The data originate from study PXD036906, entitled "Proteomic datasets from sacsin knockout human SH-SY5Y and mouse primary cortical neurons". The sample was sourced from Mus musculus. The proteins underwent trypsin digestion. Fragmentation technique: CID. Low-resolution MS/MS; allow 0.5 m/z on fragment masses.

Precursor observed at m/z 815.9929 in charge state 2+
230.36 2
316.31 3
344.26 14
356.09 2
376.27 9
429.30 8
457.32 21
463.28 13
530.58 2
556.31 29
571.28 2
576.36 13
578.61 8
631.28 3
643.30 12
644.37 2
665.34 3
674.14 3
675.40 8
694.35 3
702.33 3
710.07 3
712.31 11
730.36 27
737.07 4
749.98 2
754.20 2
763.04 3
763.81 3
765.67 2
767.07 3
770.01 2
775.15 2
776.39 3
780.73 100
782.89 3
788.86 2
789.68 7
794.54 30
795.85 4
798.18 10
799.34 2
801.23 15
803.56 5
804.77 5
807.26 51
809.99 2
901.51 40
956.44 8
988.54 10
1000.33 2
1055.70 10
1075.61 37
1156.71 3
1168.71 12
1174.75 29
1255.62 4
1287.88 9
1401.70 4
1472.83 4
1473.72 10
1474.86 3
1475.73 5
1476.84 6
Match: [TMT6plex]-NIVSSPEVISK[TMT6plex], firm, 99%
Mods: a TMT 6/10/11-plex tag on the N-terminus and a TMT 6/10/11-plex tag on K11 | Chemical formula: C67[13C]8H129N15[15N]2O22 | Theoretical neutral mass: 1629.9707 Da | Error: +0.3 ppm | Matched intensity: 58% | Cleavages seen: 9 of 10 | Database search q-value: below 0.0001 | Protein: Cullin-9 (Cul9, Q80TT8)
Fragment annotation:
a1+ 316.31
b1+ 344.26
y1+ 376.27
a2+ 429.30
b2+ 457.32
y2+ 463.28
b3+ 556.31
y3+ 576.36
b4+ 643.30
y4+ 675.40
b5-H2O+ 712.31
b5+ 730.36
precursor-H2O++ 807.26
y6+ 901.51
b7+ 956.44
y7+ 988.54
b8+ 1055.70
y8+ 1075.61
y9-H2O+ 1156.71
b9+ 1168.71
y9+ 1174.75
b10+ 1255.62
y10+ 1287.88